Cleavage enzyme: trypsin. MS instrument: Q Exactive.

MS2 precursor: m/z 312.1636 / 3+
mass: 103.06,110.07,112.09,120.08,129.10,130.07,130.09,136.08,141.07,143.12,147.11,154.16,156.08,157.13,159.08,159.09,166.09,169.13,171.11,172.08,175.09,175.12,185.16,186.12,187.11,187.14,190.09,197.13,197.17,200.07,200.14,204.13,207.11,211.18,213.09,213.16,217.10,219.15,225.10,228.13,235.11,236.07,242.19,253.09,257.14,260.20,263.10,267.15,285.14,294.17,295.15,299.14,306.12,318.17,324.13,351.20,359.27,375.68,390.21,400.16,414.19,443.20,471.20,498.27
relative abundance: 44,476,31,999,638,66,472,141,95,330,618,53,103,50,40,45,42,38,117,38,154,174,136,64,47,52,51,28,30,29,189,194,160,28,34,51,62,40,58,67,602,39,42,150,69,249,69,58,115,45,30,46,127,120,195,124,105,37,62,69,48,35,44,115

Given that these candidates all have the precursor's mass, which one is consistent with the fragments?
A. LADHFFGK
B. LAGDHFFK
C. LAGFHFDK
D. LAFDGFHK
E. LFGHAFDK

It is A, LADHFFGK. Counting the matched b and y ions gives 6 for A, 2 for B, 2 for C, 2 for D and 1 for E.

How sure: 0.99
Matched peaks: 110.07 is Imm-H | 120.08 is Imm-F | 129.10 is y1-18 | 130.09 is y1-17 | 147.11 is y1 | 157.13 is a2 | 186.12 is y2-18 | 187.11 is y2-17 | 204.13 is y2 | 318.17 is y5^2 | 324.13 is ADH internal | 351.20 is y3 | 375.68 is y6^2 | 400.16 is DHF internal | 471.20 is ADHF internal | 498.27 is y4